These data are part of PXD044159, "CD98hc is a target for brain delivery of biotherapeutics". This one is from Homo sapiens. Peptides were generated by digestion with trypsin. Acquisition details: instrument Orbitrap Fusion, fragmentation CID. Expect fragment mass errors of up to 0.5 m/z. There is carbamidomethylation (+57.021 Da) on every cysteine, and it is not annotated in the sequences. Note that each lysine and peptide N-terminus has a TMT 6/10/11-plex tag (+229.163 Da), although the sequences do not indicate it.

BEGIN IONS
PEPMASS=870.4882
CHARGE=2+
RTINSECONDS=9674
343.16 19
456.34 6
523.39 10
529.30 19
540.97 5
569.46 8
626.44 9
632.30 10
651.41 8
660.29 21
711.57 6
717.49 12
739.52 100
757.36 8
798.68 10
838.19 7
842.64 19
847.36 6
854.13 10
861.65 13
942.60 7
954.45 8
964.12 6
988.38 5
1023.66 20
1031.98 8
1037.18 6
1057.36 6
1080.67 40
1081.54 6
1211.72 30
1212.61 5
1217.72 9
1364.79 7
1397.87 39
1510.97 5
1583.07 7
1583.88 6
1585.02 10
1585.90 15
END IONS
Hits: {"LWMGPQFQFK": "99%"}
Modified residues: only the fixed ones | Monoisotopic mass: 1738.9635 Da | Precursor error: -0.9 ppm | Matched intensity: 53% | Organism: Homo sapiens | Order taken from the database: P5-Q6
Fragment ions:
- 1080.67: y(7)
- 1397.87: y(9)
- 1211.72: y(8)
- 660.29: b(3)
- 1023.66: y(6)
- 529.30: b(2)
- 343.16: b(1)
- 861.65: prec-H2O^2+
- 717.49: b(4)
- 798.68: y(4)
- 523.39: y(2)
- 632.30: a(3)
- 1217.72: b(8)
- 651.41: y(3)
- 1364.79: b(9)
- 942.60: b(6)
- 1081.54: y(7) iso1
- 540.97: y(7)^2+
- 1212.61: y(8) iso1